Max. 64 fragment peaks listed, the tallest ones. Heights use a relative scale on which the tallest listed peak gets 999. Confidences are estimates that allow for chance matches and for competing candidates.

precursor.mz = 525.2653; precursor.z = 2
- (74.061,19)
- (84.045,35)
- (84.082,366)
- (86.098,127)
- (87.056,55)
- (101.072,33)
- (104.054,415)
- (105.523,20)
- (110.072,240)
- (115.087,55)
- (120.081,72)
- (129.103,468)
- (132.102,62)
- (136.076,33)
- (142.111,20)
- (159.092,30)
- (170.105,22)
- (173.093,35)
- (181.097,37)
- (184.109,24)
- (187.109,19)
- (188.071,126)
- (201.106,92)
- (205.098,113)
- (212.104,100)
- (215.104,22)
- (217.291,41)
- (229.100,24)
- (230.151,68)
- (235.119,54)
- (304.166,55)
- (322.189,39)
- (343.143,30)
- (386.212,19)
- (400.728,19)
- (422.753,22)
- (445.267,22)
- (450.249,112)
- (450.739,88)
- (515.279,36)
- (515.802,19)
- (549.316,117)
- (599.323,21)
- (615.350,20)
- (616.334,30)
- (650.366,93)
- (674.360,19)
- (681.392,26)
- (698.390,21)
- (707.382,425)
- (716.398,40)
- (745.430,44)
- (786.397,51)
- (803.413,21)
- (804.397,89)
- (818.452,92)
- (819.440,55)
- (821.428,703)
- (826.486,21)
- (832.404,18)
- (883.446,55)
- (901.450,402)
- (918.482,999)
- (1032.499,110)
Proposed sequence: MPNGTVQRF, probability 99%
Formula: C45H72N14O13S | Calculated mass: 1048.5124 Da | Explained intensity: 59% | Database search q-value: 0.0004 | Protein match: Nucleosome-remodeling factor subunit BPTF (BPTF, Q12830) | Taxon: Homo sapiens
Peaks accounted for: 74.06 [imm T], 84.05 [imm Q-NH3], 87.06 [imm N], 101.07 [imm Q], 104.05 [imm M], 120.08 [imm F], 184.11 [PN-CO internal], 201.11 [a2], 212.10 [PN internal], 229.10 [b2], 322.19 [y2], 343.14 [b3], 450.25 [y3], 450.74 [y8-H2O++], 549.32 [y4], 650.37 [y5], 707.38 [y6], 803.41 [y7-H2O], 804.40 [y7-NH3], 821.43 [y7], 901.45 [y8-NH3], 918.48 [y8]

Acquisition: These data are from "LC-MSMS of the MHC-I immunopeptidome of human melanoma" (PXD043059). The sample was obtained from Homo sapiens. Conditions of this sample: extract: MHC class I immunoprecipitated peptides. The peptides were not produced by a protease digestion step. For these measurements the instrument was orbitrap.